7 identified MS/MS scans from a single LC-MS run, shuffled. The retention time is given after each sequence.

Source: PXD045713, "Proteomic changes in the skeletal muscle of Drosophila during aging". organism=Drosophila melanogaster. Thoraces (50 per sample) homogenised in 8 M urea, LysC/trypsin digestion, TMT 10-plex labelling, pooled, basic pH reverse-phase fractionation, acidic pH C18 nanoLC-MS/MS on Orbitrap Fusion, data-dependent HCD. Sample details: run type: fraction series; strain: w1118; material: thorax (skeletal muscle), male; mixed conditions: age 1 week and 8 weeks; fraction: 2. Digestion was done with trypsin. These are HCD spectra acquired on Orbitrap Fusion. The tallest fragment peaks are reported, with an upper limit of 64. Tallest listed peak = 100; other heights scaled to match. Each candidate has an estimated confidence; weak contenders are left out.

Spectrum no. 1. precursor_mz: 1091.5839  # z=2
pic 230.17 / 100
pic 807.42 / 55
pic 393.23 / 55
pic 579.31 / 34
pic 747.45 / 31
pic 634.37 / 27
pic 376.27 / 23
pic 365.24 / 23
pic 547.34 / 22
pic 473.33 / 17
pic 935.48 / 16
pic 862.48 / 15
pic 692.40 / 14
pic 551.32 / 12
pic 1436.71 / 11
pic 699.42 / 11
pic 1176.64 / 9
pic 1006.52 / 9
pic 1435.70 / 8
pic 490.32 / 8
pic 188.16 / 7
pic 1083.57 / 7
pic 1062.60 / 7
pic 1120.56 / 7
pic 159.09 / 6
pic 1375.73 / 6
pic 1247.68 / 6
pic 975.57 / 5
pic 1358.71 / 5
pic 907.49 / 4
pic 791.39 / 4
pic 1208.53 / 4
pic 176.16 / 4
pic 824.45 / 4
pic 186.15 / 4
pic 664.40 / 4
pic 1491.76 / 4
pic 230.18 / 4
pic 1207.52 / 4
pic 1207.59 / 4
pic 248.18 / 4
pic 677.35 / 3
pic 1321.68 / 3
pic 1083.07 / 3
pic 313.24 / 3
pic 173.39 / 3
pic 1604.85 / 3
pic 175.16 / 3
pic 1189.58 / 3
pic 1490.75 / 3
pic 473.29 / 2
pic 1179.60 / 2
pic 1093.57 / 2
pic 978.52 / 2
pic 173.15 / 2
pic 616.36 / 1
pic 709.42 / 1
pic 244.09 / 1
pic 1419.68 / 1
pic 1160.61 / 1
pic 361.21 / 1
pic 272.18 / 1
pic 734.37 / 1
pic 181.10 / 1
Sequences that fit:
#1 (tmt)-YWLDQANSLDLSGNK(tmt) [99%]
Ions assigned: 376.27 is y1+; 490.32 is y2+; 547.34 is y3+; 634.37 is y4+; 747.45 is y5+; 862.48 is y6+; 975.57 is y7+; 1062.60 is y8+; 1176.64 is y9+; 1247.68 is y10+; 1375.73 is y11+; 1490.75 is y12+; 393.23 is b1+; 579.31 is b2+; 692.40 is b3+; 807.42 is b4+; 935.48 is b5+; 1006.52 is b6+; 1120.56 is b7+; 1207.59 is b8+; 1435.70 is b10+; 473.29 is y2-NH3+; 616.36 is y4-H2O+; 1358.71 is y11-NH3+; 1189.58 is b8-H2O+; 365.24 is a1+; 551.32 is a2+; 664.40 is a3+; 907.49 is a5+; 978.52 is a6+; 1179.60 is a8+; 1083.07 is precursor-NH3++; 244.09 is internal DQ; 159.09 is imm W; 230.17 is whole tag; 1083.57 is precursor-NH3++ isotope; 1436.71 is b10+ isotope; 1491.76 is y12+ isotope
Eluted at 97.0 min

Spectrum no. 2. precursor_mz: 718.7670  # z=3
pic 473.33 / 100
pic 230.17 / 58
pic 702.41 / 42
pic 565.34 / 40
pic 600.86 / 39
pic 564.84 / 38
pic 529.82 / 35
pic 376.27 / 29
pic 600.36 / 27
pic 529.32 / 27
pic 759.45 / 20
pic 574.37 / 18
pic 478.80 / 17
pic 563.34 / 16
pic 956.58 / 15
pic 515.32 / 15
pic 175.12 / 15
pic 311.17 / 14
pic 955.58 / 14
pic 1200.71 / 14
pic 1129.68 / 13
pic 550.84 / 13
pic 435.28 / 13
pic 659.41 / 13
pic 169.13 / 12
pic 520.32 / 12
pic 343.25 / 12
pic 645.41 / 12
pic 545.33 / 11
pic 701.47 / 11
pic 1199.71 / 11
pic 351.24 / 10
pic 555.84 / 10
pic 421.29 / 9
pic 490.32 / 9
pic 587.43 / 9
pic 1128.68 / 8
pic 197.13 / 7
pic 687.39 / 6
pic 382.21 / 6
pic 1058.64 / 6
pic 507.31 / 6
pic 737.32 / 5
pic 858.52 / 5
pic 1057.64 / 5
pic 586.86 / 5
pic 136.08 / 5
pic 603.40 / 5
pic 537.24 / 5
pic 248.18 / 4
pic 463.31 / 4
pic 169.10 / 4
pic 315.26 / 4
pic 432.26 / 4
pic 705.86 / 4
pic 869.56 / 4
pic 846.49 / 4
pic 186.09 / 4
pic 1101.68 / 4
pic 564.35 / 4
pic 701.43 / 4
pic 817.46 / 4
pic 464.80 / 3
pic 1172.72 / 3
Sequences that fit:
#1 (tmt)-K(tmt)NPASTAAPVNATPK(tmt) [99%]
Ions assigned: 376.27 is y1+; 473.33 is y2+; 574.37 is y3+; 645.41 is y4+; 759.45 is y5+; 858.52 is y6+; 955.58 is y7+; 587.43 is b1+; 701.47 is b2+; 351.24 is b2++; 869.56 is b4+; 435.28 is b4++; 478.80 is b5++; 1057.64 is b6+; 529.32 is b6++; 1128.68 is b7+; 564.84 is b7++; 1199.71 is b8+; 600.36 is b8++; 520.32 is b6-H2O++; 555.84 is b7-H2O++; 169.10 is internal PA; 169.13 is internal PV-CO; 186.09 is internal NA; 197.13 is internal PV; 311.17 is internal PVN; 382.21 is internal APVN; 230.17 is whole tag; 529.82 is b6++ isotope; 565.34 is b7++ isotope; 600.86 is b8++ isotope; 956.58 is y7+ isotope; 1058.64 is b6+ isotope; 1200.71 is b8+ isotope
Eluted at 37.4 min

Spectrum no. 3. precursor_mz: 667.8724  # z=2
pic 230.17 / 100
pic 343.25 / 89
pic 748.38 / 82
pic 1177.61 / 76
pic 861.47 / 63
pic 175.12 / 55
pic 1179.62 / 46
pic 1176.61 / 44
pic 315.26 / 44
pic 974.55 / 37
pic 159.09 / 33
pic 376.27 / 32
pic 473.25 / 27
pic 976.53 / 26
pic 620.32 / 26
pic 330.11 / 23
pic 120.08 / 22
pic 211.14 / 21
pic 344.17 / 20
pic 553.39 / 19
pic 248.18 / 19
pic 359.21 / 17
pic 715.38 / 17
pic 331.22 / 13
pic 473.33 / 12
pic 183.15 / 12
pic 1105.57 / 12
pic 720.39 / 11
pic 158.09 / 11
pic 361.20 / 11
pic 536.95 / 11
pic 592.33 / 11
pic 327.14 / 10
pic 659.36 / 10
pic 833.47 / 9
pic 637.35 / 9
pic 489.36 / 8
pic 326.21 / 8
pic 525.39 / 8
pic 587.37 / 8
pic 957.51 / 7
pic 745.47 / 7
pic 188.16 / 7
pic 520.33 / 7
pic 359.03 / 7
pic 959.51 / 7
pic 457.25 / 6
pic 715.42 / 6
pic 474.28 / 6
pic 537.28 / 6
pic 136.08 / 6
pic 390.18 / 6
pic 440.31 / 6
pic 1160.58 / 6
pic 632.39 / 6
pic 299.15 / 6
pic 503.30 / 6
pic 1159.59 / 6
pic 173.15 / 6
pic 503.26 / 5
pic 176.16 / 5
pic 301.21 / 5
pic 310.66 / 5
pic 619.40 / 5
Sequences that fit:
#1 (tmt)-ENFQLLWR [99%]
Ions assigned: 175.12 is y1+; 361.20 is y2+; 474.28 is y3+; 587.37 is y4+; 715.42 is y5+; 976.53 is y7+; 359.21 is b1+; 473.25 is b2+; 620.32 is b3+; 748.38 is b4+; 861.47 is b5+; 974.55 is b6+; 158.09 is y1-NH3+; 344.17 is y2-NH3+; 457.25 is y3-NH3+; 959.51 is y7-NH3+; 331.22 is a1+; 592.33 is a3+; 720.39 is a4+; 833.47 is a5+; 659.36 is precursor-NH3++; 390.18 is internal NFQ; 503.26 is internal NFQL; 120.08 is imm F; 159.09 is imm W; 230.17 is whole tag
Eluted at 91.9 min

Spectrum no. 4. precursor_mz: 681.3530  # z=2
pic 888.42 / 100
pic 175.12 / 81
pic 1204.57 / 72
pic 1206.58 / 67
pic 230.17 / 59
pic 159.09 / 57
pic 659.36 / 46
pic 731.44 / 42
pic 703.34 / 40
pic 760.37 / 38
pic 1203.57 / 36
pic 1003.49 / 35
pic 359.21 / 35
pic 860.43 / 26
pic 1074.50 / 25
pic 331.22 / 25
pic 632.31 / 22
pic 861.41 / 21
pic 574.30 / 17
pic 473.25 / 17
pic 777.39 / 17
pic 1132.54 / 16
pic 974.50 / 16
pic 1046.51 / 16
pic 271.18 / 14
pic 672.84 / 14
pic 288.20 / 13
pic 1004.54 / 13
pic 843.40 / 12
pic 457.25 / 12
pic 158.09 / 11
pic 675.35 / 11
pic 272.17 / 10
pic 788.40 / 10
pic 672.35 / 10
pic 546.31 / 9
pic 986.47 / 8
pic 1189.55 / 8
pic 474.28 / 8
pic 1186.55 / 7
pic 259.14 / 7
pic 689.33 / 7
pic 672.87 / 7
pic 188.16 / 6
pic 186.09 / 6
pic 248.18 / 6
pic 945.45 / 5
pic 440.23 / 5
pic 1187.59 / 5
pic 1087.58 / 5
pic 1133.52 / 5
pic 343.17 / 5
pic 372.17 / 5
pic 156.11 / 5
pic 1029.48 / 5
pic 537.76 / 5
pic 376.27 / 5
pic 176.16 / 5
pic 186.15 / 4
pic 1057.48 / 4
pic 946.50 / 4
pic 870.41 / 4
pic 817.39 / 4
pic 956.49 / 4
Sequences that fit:
#1 (tmt)-ENTEGQWIR [99%]
Ions assigned: 175.12 is y1+; 288.20 is y2+; 474.28 is y3+; 659.36 is y5+; 788.40 is y6+; 1003.49 is y8+; 359.21 is b1+; 473.25 is b2+; 574.30 is b3+; 703.34 is b4+; 760.37 is b5+; 888.42 is b6+; 1074.50 is b7+; 1187.59 is b8+; 158.09 is y1-NH3+; 271.18 is y2-NH3+; 457.25 is y3-NH3+; 986.47 is y8-NH3+; 870.41 is b6-H2O+; 1057.48 is b7-NH3+; 331.22 is a1+; 546.31 is a3+; 675.35 is a4+; 860.43 is a6+; 1046.51 is a7+; 672.35 is precursor-H2O++; 672.84 is precursor-NH3++; 186.09 is internal GQ; 372.17 is internal GQW; 159.09 is imm W; 230.17 is whole tag
Eluted at 38.0 min

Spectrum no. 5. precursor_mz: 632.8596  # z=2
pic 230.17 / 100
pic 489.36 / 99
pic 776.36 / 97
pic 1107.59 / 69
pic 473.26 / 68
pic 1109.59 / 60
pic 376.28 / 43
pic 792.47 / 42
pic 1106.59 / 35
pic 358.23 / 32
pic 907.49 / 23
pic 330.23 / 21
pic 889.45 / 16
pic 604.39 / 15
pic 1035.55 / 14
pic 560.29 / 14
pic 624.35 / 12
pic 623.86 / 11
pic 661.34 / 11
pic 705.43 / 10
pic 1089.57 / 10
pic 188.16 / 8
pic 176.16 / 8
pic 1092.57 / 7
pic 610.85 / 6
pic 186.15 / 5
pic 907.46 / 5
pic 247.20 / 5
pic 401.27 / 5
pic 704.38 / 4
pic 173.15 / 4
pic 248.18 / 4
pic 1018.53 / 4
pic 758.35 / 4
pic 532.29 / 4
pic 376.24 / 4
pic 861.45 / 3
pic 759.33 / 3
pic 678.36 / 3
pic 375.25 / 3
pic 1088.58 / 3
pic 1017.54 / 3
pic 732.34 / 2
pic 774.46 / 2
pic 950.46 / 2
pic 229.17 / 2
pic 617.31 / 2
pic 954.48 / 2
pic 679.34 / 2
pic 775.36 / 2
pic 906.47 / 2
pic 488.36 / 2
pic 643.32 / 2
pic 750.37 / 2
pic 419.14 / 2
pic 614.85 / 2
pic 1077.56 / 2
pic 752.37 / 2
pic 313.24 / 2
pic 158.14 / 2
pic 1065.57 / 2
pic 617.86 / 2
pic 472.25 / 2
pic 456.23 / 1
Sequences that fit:
#1 (tmt)-QDSTDLK(tmt) [99%]
Ions assigned: 376.28 is y1+; 489.36 is y2+; 604.39 is y3+; 705.43 is y4+; 792.47 is y5+; 907.49 is y6+; 358.23 is b1+; 473.26 is b2+; 560.29 is b3+; 661.34 is b4+; 776.36 is b5+; 889.45 is b6+; 774.46 is y5-H2O+; 456.23 is b2-NH3+; 643.32 is b4-H2O+; 758.35 is b5-H2O+; 759.33 is b5-NH3+; 330.23 is a1+; 532.29 is a3+; 861.45 is a6+; 623.86 is precursor-H2O++; 624.35 is precursor-NH3++; 419.14 is internal DSTD; 230.17 is whole tag
Eluted at 32.2 min

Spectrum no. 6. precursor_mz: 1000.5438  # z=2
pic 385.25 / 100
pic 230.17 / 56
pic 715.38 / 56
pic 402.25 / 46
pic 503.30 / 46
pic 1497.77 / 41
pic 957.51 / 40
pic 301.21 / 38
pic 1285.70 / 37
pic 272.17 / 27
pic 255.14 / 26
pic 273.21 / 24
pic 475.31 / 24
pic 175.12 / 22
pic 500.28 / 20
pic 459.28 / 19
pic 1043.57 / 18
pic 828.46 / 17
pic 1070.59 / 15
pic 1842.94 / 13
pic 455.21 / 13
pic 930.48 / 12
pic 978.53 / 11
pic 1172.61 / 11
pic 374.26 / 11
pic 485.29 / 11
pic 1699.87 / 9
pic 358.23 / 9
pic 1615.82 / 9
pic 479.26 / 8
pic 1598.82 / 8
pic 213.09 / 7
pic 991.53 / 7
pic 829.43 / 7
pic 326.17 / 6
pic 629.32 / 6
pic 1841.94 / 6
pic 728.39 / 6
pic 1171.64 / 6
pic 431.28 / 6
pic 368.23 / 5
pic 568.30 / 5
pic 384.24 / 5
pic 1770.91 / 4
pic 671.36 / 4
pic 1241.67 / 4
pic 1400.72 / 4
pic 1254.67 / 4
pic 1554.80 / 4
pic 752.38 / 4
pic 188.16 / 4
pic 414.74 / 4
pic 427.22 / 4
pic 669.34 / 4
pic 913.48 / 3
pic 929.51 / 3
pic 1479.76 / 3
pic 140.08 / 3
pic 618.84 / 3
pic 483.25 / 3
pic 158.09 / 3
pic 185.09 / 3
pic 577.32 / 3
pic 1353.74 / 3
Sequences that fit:
#1 (tmt)-ATTPDIEITTVEDLPR [99%]
Ions assigned: 175.12 is y1+; 272.17 is y2+; 385.25 is y3+; 500.28 is y4+; 629.32 is y5+; 728.39 is y6+; 829.43 is y7+; 930.48 is y8+; 1043.57 is y9+; 1172.61 is y10+; 1285.70 is y11+; 1400.72 is y12+; 1497.77 is y13+; 1598.82 is y14+; 1699.87 is y15+; 301.21 is b1+; 402.25 is b2+; 503.30 is b3+; 715.38 is b5+; 828.46 is b6+; 957.51 is b7+; 1070.59 is b8+; 1171.64 is b9+; 1615.82 is b13+; 158.09 is y1-NH3+; 255.14 is y2-NH3+; 368.23 is y3-NH3+; 483.25 is y4-NH3+; 1479.76 is y13-H2O+; 384.24 is b2-H2O+; 485.29 is b3-H2O+; 1254.67 is b10-H2O+; 1353.74 is b11-H2O+; 273.21 is a1+; 374.26 is a2+; 475.31 is a3+; 929.51 is a7+; 991.53 is precursor-H2O++; 185.09 is internal PD-CO; 213.09 is internal PD; 326.17 is internal PDI; 427.22 is internal TPDI; 455.21 is internal PDIE; 568.30 is internal PDIEI; 669.34 is internal PDIEIT; 230.17 is whole tag
Eluted at 91.5 min

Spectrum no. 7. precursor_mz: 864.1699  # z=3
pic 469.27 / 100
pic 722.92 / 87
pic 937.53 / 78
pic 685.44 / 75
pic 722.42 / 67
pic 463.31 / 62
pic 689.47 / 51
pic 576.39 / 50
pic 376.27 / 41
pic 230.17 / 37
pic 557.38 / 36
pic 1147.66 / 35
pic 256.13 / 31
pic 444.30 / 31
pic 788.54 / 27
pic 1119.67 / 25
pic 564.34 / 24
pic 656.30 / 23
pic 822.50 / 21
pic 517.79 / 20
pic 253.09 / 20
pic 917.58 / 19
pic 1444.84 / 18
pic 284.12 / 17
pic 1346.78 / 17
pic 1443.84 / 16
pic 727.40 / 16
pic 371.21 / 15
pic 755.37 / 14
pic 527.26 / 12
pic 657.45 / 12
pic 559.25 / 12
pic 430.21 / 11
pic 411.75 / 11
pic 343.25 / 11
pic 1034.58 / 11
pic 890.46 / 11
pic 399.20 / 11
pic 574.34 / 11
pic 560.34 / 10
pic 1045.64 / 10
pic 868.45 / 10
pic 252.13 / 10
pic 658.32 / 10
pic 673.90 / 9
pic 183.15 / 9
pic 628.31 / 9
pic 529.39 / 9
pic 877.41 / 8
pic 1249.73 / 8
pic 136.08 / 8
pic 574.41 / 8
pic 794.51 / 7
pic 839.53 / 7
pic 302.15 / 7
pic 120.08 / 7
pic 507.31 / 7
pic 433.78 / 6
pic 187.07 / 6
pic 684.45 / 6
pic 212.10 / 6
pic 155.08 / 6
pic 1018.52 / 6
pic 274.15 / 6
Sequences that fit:
#1 (tmt)-LTIQHDPLPPGFQEVLLSK(tmt) [99%]
Ions assigned: 376.27 is y1+; 463.31 is y2+; 576.39 is y3+; 689.47 is y4+; 788.54 is y5+; 917.58 is y6+; 1045.64 is y7+; 1249.73 is y9+; 1346.78 is y10+; 673.90 is y10++; 1443.84 is y11+; 722.42 is y11++; 343.25 is b1+; 444.30 is b2+; 557.38 is b3+; 685.44 is b4+; 822.50 is b5+; 411.75 is b5++; 937.53 is b6+; 469.27 is b6++; 1034.58 is b7+; 517.79 is b7++; 1147.66 is b8+; 574.34 is b8++; 529.39 is a3+; 657.45 is a4+; 794.51 is a5+; 1119.67 is a8+; 155.08 is internal PG; 252.13 is internal PPG; 253.09 is internal HD; 302.15 is internal PGF; 399.20 is internal PPGF; 430.21 is internal PGFQ; 527.26 is internal PPGFQ; 559.25 is internal PGFQE; 656.30 is internal PPGFQE; 658.32 is internal PGFQEV; 120.08 is imm F; 230.17 is whole tag; 722.92 is y11++ isotope; 1444.84 is y11+ isotope
Eluted at 125.2 min